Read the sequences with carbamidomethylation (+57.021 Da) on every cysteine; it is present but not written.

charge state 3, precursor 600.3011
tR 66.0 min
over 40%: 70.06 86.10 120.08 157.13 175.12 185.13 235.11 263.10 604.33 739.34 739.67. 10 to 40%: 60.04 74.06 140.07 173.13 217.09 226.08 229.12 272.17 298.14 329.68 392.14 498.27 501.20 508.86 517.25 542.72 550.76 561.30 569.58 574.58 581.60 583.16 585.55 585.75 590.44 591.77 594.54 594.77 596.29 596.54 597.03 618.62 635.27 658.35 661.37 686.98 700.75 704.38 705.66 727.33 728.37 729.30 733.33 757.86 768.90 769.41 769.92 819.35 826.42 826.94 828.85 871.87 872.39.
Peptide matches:
1. FDESLPERVDLPEPR	0.99
Mods: none
Elemental formula: C79H123N21O27
Error: -4.6 ppm
Backbone bonds with an ion: 7 of 14
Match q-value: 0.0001
From protein: Tat pathway signal protein (HFX_1249, I3R402)
Location: 124-138
Order not fixed by the main ion series: S4-L5, P6-L11, P12-E13
Assigned peaks: [(70.06, "imm. P"), (86.10, "imm. L/I"), (120.08, "imm. F"), (175.12, "y1"), (235.11, "a2"), (263.10, "b2"), (272.17, "y2"), (392.14, "b3"), (498.27, "y4"), (604.33, "y10^2"), (704.38, "y12^2"), (768.90, "y13^2"), (769.41, "y13^2 isotope"), (826.42, "y14^2")]

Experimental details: The material is from Haloferax mediterranei ATCC 33500. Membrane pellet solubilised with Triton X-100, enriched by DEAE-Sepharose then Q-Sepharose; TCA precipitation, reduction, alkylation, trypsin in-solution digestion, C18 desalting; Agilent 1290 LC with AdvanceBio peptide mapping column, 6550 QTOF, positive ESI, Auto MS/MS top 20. Sample conditions: strain: R-4 (ATCC 33500); material: membrane fraction (detergent micelles); genotype: wild type; treatment: anaerobic with 50 mM nitrate (denitrifying); time: 6 days anaerobic incubation; medium: 20% salt water with 0.5% yeast extract; extract: Triton X-100 solubilised membrane proteins; method: reversed-phase peptide LC, positive ESI QTOF, Auto MS/MS. Cleavage enzyme: trypsin. Precursors were fragmented using CID.